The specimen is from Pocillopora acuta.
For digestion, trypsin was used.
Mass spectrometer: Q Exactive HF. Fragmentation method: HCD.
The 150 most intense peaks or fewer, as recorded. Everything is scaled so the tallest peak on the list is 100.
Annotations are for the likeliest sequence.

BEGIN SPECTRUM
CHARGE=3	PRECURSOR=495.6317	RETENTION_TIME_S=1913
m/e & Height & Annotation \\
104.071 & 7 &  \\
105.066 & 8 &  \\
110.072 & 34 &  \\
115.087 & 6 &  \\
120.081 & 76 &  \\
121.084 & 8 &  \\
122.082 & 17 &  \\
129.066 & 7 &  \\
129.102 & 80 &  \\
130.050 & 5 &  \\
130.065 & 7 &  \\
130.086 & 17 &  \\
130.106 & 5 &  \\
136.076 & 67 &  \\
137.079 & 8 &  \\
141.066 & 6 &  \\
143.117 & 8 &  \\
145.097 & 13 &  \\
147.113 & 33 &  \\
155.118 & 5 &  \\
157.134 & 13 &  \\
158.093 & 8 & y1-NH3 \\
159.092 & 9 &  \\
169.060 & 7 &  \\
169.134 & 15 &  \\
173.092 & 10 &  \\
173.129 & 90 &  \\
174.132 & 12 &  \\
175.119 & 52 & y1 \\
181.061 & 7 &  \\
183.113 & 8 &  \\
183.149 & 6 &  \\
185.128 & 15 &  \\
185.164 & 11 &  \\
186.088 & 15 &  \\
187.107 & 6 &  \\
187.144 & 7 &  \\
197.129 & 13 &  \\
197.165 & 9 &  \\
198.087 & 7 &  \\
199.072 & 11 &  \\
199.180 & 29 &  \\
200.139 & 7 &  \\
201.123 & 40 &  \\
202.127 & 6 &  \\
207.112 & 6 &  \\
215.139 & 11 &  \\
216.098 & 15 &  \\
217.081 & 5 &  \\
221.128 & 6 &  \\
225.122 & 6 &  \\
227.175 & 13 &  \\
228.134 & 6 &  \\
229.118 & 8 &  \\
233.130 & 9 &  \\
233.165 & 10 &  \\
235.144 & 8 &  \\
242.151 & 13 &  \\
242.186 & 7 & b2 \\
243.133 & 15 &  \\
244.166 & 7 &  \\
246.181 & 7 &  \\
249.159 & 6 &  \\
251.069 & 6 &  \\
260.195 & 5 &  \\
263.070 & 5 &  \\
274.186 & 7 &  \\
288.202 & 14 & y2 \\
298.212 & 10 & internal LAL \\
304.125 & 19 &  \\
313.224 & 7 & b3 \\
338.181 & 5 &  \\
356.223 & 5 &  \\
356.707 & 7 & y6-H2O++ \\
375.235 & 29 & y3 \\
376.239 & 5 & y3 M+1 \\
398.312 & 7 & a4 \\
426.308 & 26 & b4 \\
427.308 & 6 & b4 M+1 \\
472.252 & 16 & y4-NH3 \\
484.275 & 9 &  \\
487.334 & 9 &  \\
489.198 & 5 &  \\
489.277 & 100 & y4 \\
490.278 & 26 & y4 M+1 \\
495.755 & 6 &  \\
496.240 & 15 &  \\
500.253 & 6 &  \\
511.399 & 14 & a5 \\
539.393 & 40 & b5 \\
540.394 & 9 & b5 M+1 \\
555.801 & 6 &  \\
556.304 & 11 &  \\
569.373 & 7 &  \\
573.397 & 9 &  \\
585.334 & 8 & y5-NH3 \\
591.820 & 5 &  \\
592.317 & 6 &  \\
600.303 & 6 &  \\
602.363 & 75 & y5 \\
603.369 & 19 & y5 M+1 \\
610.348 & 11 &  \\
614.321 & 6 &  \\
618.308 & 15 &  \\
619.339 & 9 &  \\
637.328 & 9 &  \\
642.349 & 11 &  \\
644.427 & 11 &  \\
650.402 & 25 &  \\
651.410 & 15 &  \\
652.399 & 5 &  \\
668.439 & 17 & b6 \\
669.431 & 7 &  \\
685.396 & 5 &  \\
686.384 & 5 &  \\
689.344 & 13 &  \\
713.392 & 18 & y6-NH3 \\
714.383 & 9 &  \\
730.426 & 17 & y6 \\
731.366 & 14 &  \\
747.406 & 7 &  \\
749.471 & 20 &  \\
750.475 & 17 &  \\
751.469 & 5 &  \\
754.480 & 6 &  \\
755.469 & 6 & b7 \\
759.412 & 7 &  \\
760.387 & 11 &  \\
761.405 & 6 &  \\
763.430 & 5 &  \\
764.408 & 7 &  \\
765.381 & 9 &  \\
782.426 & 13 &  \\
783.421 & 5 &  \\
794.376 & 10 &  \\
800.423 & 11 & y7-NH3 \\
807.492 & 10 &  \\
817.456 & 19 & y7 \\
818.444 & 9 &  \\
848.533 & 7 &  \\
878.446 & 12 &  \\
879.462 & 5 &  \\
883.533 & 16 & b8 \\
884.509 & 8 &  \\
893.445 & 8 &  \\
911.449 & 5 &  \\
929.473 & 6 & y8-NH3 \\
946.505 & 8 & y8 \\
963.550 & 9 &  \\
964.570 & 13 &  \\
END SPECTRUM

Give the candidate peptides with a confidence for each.
KLALIESQLNSIR
Estimated probability: 0.99
Other contenders: none

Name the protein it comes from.
Uncharacterized protein (pdam_00001018, A0A3M6T619, Pocillopora damicornis), residues 1075 to 1087.

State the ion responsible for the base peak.
What appears at m/z 489.277 is y4, namely the last 4 residues (NSIR), charge 1+.

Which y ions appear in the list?
y1, y2, y3, y4, y5, y6, y7 and y8.

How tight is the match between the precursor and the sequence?
The expected m/z is 495.6314, making the error +0.7 ppm.